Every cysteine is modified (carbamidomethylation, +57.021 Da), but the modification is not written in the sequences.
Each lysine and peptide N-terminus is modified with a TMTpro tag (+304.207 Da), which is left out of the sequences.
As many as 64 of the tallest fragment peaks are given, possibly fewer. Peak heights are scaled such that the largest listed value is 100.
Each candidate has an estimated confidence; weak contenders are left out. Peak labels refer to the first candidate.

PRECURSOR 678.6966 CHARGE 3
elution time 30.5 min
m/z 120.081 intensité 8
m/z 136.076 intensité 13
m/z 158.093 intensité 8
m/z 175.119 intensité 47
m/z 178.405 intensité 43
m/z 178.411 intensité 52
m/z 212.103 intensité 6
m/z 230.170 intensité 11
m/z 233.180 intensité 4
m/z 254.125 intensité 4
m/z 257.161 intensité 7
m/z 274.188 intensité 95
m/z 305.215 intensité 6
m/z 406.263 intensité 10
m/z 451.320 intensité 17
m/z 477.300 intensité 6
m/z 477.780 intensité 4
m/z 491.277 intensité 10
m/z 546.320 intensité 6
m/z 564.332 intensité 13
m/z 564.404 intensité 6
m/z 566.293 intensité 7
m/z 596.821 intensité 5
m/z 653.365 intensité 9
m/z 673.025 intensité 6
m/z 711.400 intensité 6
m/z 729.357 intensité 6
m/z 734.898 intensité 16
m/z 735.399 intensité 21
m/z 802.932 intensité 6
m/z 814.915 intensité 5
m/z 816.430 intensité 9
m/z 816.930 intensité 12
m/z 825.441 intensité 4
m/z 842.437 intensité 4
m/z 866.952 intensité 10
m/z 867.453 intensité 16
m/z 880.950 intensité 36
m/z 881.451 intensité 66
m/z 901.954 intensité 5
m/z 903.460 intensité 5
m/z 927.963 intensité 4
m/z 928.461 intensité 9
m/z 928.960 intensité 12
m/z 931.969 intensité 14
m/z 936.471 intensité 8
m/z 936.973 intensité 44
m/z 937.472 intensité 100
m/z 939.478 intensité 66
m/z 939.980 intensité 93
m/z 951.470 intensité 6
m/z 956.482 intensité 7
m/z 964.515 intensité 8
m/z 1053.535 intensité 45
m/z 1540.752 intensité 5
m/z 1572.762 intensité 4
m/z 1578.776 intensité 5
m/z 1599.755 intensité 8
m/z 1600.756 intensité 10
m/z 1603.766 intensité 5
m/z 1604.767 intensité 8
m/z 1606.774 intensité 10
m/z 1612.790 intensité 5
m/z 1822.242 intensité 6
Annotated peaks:
120.081 Imm-F
136.076 Imm-Y
158.093 y1-17
175.119 y1
257.161 y2-17
274.188 y2
305.215 intact tag
406.263 b1
477.300 b2
491.277 b6^2+
546.320 b3-18
564.332 b3
566.293 y4
596.821 b8^2+
653.365 b9^2+
673.025 p-17^3+
711.400 b4
729.357 y5
734.898 b10^2+
735.399 b10^2+ isotope
814.915 y13^2+
816.430 b11^2+
816.930 b11^2+ isotope
825.441 b5
842.437 y6
880.950 b12^2+
881.451 b12^2+ isotope
956.482 y7
964.515 b6-17
1053.535 y8
1540.752 y12-17
Leading candidate: TASFNRPNLYYEVR
ID confidence: firm
Alternatives: -
Calculated monoisotopic mass: 2033.0655 Da | Measured neutral mass: 2033.068 Da | Order not shown by the fragments: none

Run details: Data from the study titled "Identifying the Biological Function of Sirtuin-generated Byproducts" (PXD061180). Taxon: Homo sapiens. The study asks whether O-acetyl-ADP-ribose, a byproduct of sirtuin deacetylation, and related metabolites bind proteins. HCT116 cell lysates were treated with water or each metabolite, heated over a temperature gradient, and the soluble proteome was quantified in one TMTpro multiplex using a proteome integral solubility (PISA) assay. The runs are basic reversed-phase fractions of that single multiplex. Recorded for this sample: strain: HCT116; material: cell lysate; extract: soluble fraction after 48-58 °C heat gradient; multiplexed treatments: water control, O-acetyl-ADP-ribose, ADP-ribose, nicotinamide, NAD, AMP (1 mM each). Digestion: trypsin. Run on Orbitrap Fusion Lumos, fragmented with HCD.